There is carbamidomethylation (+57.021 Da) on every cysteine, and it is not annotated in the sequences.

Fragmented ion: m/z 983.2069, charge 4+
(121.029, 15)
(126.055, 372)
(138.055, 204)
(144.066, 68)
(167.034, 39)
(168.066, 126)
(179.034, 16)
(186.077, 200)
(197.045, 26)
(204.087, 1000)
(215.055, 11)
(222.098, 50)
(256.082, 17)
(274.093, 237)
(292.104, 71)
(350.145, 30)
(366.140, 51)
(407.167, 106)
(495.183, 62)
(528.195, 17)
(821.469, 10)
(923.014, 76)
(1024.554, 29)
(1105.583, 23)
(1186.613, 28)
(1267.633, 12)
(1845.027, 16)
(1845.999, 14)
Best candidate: unidentified

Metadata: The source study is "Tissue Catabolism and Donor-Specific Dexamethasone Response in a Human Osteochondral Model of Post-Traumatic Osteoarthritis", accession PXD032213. organism=Homo sapiens. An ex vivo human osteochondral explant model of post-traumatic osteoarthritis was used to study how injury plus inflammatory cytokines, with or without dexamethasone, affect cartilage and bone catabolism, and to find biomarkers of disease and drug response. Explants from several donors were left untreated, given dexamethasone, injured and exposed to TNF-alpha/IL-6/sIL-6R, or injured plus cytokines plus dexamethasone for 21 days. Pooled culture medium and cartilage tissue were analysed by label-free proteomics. The sample: material: articular cartilage; clinical group: normal (Collins grade 0-1); treatment: no treatment; time: 21 days culture; medium: low-glucose phenol red-free DMEM. The protein sample was treated with trypsin for digestion. Tandem mass spectra were obtained on Q Exactive HF-X by means of HCD fragmentation.